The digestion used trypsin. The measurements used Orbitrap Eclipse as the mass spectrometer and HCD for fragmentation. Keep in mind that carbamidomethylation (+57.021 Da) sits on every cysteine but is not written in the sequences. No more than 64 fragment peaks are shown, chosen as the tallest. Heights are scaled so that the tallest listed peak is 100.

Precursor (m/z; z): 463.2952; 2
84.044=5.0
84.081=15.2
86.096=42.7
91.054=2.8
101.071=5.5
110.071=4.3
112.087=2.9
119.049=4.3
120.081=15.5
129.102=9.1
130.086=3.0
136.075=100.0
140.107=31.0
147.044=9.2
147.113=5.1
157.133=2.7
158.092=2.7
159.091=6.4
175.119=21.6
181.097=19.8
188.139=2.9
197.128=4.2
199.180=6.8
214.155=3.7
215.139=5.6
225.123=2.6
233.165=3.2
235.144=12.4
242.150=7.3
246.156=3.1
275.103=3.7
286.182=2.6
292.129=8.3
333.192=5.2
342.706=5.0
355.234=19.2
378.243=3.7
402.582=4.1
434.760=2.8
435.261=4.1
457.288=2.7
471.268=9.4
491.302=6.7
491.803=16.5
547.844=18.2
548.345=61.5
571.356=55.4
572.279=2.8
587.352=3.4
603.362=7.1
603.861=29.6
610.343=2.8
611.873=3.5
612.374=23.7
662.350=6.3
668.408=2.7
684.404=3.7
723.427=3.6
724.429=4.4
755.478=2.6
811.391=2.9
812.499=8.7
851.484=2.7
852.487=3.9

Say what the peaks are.
immonium L/I (86.096); immonium R-NH3 (112.087); y1-NH3+ (158.092); y1+ (175.119); y5++ (286.182); b3+ (355.234); y6++ (378.243); b4-NH3+ (435.261); y5+ (571.356); y6+ (755.478); y7+ (812.499)

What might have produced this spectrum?
LGK[Propionyl]PSLVR
How sure: 0.90
Could also be: n/a

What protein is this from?
ATPase family AAA domain-containing protein 3A (ATAD3A, Q9NVI7, Homo sapiens), residues 279 to 286; the same sequence is also encoded elsewhere (other genes: 2).

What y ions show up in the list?
y1, y5, y6 and y7.